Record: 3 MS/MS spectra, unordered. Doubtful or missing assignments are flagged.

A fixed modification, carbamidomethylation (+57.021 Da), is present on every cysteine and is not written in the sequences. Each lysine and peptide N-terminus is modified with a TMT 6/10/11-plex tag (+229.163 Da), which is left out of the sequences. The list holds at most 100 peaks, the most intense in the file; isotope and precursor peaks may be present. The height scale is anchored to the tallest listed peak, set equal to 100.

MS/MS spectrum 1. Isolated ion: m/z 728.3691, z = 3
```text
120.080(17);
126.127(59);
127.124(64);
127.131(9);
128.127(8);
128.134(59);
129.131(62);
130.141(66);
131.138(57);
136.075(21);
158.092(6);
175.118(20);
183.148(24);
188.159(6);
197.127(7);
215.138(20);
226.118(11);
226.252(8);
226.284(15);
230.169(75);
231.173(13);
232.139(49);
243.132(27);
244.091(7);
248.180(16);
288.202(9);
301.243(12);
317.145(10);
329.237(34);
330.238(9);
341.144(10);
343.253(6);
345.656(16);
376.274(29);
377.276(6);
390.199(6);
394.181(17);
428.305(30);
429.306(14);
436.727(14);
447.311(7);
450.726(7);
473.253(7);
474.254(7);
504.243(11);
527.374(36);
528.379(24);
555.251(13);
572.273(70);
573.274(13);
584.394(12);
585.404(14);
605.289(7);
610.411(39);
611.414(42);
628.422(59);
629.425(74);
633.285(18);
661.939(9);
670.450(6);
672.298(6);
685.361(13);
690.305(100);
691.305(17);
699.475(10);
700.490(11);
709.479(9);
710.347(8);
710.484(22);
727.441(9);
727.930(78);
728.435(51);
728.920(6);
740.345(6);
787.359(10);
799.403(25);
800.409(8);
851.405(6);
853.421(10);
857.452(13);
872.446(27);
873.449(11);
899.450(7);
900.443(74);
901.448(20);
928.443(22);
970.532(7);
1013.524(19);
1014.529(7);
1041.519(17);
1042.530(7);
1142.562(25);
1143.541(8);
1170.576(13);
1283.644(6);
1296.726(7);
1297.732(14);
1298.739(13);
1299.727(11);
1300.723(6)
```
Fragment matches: 690.305 = b_4; 230.169 = whole tag; 900.443 = b_6; 572.273 = y_5; 130.141 = reporter ion; 127.124 = reporter ion; 129.131 = reporter ion; 128.134 = reporter ion; 126.127 = reporter ion; 131.138 = reporter ion; 232.139 = y_2; 872.446 = a_6; 799.403 = y_7; 1142.562 = b_8; 928.443 = y_8; 901.448 = b_6 isotope; 175.118 = y_1; 1013.524 = b_7; 633.285 = b_3; 691.305 = b_4 isotope; 1041.519 = y_9; 573.274 = y_5 isotope; 1170.576 = y_10; 685.361 = y_6; 555.251 = y_5-NH3; 231.173 = whole tag isotope; 873.449 = a_6 isotope; 504.243 = b_2; 341.144 = int. PQN(deam); 787.359 = b_5; 127.131 = reporter ion; 800.409 = y_7 isotope; 128.127 = reporter ion; 1042.530 = y_9 isotope; 605.289 = a_3; 1014.529 = b_7 isotope; 390.199 = b_1; 1283.644 = y_11; 158.092 = y_1-NH3; 672.298 = b_4-H2O
Top hit: CNEGPILELENLPQN(deam)GR [99%]
Mass error: -1.7 ppm
Bonds covered: 14 of 16
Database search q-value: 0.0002

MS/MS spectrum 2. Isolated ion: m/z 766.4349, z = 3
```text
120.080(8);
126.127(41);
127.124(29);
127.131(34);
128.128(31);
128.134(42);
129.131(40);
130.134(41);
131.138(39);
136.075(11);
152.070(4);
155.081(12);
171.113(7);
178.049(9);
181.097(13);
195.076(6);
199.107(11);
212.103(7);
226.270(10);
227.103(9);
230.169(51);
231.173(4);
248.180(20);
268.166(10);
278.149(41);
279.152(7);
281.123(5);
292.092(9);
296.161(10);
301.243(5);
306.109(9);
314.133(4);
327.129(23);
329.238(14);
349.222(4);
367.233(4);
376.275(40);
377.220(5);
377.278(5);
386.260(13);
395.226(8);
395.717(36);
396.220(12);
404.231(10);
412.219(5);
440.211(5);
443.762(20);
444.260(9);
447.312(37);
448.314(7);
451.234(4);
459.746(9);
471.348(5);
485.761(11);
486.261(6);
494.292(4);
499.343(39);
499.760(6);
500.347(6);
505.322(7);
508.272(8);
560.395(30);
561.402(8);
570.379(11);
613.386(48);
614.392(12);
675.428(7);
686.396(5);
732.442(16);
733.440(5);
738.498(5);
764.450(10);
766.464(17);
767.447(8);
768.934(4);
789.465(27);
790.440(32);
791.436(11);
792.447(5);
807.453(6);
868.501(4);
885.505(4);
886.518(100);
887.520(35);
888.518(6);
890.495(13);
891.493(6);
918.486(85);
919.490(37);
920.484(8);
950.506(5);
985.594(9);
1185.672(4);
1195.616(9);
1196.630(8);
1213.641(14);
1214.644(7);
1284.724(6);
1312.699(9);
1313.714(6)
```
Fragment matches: 886.518 = y_7; 230.169 = whole tag; 613.386 = b_4; 128.134 = reporter ion; 126.127 = reporter ion; 278.149 = int. PPT-H2O; 130.134 = reporter ion; 376.275 = y_1; 129.131 = reporter ion; 131.138 = reporter ion; 499.343 = b_3; 447.312 = y_2; 887.520 = y_7 isotope; 127.131 = reporter ion; 128.128 = reporter ion; 560.395 = y_3; 127.124 = reporter ion; 789.465 = y_6; 327.129 = int. PGGD; 443.762 = y_7^2; 732.442 = y_5; 329.238 = b_1; 386.260 = b_2; 614.392 = b_4 isotope; 296.161 = int. PPT; 444.260 = y_7^2 isotope; 561.402 = y_3 isotope; 395.226 = int. PPTV; 675.428 = y_4; 448.314 = y_2 isotope; 212.103 = int. PGG; 279.152 = int. PPT-H2O isotope; 888.518 = y_7 2nd isotope; 500.347 = b_3 isotope; 377.278 = y_1 isotope; 733.440 = y_5 isotope; 301.243 = a_1; 471.348 = a_3; 440.211 = int. PGGDL; 868.501 = y_7-H2O; 231.173 = whole tag isotope
Top hit: VGINN(deam)RPPTVMPGGDLAK selected as M+2 [80%]; or something unlisted [20%]

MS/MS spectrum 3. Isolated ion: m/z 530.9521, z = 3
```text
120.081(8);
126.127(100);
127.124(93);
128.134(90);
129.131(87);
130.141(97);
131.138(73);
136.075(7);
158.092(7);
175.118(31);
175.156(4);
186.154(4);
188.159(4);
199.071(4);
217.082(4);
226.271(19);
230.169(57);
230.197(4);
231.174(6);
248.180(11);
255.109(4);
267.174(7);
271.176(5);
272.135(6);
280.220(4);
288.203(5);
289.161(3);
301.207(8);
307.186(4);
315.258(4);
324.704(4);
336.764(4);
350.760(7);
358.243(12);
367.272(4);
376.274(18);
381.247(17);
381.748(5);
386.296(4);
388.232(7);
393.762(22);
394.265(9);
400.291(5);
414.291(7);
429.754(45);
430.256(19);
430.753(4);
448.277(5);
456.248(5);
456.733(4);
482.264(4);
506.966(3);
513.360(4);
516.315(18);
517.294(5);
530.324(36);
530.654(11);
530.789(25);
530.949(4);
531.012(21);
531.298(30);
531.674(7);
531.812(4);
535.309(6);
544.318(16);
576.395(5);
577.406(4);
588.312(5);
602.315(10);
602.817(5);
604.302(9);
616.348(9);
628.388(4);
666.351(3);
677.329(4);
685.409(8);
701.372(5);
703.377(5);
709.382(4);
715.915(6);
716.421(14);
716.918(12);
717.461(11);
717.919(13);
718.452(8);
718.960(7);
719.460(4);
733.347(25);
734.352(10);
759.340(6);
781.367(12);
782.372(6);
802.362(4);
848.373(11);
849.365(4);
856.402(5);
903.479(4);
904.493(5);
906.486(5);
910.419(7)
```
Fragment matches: 126.127 = reporter ion; 130.141 = reporter ion; 127.124 = reporter ion; 128.134 = reporter ion; 129.131 = reporter ion; 131.138 = reporter ion; 230.169 = whole tag; 429.754 = b_5^2; 175.118 = y_1; 733.347 = y_6; 430.256 = b_5^2 isotope; 516.315 = b_2-NH3; 848.373 = y_7; 734.352 = y_6 isotope; 602.315 = b_8^2; 604.302 = y_5; 120.081 = imm F; 158.092 = y_1-NH3; 267.174 = b_2^2; 388.232 = y_3; 272.135 = y_2-NH3; 231.174 = whole tag isotope; 602.817 = b_8^2 isotope; 307.186 = b_3-NH3^2; 530.949 = parent^3; 289.161 = y_2
Top hit: FRPLN(deam)ESEVNR [99%]
Mass error: -1.2 ppm
Bonds covered: 7 of 10
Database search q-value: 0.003

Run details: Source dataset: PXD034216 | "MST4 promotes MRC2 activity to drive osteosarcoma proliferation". Organism of origin: Homo sapiens. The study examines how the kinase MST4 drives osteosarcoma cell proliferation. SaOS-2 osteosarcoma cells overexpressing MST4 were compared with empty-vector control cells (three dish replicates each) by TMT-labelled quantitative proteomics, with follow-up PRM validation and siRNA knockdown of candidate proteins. Sample conditions: strain: SaOS-2; material: osteosarcoma cells; tmt mix: MST4 overexpression and empty vector control, three replicates each. Proteins were proteolysed with trypsin. Tandem mass spectra were obtained on Orbitrap Fusion by means of HCD fragmentation.